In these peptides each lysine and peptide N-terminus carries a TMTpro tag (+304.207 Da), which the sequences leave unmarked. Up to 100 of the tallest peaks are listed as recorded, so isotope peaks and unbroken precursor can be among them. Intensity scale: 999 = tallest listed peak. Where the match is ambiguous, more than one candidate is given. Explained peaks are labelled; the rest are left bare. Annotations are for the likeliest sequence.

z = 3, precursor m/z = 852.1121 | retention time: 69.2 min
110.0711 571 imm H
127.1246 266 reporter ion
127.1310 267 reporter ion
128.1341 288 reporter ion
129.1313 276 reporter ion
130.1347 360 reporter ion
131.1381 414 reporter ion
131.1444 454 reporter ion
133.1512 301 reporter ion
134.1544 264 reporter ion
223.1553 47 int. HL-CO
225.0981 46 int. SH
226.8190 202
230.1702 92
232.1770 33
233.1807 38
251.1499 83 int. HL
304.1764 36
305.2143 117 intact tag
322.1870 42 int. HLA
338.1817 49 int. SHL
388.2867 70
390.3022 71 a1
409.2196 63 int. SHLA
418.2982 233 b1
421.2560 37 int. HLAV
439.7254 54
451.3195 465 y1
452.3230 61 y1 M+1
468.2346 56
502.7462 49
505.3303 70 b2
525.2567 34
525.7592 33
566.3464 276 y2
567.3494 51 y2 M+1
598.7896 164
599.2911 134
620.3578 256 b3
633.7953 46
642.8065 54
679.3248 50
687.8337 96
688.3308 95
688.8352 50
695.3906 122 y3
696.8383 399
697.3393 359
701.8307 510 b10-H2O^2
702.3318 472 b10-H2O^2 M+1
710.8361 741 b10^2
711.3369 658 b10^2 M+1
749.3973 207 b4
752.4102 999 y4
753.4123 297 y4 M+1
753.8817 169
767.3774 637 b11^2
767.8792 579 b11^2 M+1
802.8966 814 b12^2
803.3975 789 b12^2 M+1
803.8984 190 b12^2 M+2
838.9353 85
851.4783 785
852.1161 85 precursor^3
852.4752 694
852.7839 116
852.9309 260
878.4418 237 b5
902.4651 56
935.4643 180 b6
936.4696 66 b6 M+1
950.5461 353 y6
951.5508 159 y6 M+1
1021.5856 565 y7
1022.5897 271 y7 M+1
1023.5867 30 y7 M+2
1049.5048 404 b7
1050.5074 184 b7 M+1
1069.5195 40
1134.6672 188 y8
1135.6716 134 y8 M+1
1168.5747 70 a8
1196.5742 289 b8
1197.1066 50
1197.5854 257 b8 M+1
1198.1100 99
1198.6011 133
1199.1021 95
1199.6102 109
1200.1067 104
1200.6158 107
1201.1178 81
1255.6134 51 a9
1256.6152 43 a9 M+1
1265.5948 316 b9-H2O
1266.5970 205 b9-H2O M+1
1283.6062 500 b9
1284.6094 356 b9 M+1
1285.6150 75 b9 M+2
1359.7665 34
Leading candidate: ISDEEGNFSHLAVVGEDK
Estimated probability: 0.99
Mods: only the fixed ones; Elemental formula: C99[13C]14H178N24[15N]4O38; Calculated monoisotopic mass: 2553.3208 Da; Precursor error: -2.5 ppm; Share of listed intensity explained: 77%; Bonds covered: 16 of 17; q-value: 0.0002; Species: Bdellovibrio bacteriovorus

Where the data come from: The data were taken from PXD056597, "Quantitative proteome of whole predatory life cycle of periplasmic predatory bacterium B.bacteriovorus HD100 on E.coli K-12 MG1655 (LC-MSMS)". Derived from Bdellovibrio bacteriovorus HD100. Sample details: strain: HD100 and K-12 MG1655; material: cell pellet; genotype: wild type; medium: Ca/HEPES buffer. Digestion was done with trypsin. The instrument was Orbitrap Fusion Lumos.